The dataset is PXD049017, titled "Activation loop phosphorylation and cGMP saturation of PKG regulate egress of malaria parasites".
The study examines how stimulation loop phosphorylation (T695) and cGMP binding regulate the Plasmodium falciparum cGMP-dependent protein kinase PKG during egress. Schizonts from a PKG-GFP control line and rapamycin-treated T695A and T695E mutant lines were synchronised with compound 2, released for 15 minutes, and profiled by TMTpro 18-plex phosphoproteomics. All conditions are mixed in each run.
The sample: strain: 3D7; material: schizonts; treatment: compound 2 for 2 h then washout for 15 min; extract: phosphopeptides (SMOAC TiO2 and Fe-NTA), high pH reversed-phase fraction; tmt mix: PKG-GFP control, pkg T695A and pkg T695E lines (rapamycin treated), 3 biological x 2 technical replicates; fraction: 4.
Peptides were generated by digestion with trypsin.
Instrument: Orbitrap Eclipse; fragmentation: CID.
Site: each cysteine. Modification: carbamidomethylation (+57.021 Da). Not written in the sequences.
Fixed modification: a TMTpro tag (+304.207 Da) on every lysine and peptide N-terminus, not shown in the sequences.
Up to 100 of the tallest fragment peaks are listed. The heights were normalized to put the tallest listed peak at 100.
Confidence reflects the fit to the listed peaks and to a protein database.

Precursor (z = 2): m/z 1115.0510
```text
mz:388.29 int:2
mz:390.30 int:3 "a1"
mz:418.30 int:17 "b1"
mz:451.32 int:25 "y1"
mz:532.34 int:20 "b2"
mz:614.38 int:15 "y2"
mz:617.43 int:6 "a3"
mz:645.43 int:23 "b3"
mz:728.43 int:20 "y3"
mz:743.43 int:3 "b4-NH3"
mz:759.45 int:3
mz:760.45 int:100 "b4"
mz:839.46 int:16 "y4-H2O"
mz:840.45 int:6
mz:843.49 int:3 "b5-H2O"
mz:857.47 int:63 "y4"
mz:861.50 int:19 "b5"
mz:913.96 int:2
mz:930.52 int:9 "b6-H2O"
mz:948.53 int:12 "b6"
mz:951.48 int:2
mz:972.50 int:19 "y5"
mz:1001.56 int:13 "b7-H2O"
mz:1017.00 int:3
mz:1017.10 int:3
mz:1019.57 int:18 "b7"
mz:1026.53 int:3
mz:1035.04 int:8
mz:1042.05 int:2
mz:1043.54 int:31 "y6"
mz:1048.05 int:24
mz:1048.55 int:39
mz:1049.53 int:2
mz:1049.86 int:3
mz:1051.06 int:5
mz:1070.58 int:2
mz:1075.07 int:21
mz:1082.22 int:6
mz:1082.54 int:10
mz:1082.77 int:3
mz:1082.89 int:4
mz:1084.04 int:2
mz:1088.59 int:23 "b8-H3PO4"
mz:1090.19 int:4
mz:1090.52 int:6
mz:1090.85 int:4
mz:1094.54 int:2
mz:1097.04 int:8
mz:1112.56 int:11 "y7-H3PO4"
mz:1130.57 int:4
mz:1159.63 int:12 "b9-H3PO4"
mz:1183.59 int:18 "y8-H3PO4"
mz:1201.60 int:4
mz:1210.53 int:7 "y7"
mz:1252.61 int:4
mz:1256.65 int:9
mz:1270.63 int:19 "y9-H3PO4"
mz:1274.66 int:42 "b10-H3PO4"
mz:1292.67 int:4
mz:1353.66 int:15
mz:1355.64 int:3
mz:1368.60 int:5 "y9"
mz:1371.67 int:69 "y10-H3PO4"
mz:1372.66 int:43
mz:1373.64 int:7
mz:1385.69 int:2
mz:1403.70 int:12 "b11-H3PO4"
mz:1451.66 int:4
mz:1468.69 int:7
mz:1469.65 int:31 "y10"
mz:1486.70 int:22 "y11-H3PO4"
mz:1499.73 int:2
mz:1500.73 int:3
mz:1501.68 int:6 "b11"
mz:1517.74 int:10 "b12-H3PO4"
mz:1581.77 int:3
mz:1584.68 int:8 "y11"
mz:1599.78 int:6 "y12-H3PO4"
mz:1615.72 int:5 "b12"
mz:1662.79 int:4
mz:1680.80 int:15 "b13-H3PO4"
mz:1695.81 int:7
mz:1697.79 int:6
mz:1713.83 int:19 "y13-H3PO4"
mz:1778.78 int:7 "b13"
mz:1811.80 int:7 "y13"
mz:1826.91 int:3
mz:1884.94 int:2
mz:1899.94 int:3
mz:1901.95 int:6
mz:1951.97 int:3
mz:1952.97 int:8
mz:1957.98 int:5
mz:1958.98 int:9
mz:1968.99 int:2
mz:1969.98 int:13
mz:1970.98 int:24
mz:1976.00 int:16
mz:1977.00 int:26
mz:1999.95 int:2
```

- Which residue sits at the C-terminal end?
  K, that is, lysine.

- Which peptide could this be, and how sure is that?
  LNIDTSAS[Phospho]ADENYK 0.99

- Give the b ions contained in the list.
  b1, b2, b3, b4, b5, b6, b7, b11, b12 and b13.

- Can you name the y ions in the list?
  y1, y2, y3, y4, y5, y6, y7, y9, y10, y11 and y13.

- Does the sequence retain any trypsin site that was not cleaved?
  None present.

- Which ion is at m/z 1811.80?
  The annotation at m/z 1811.80 is y13, which stands for the last 13 residues (NIDTSASADENYK), charge 1+.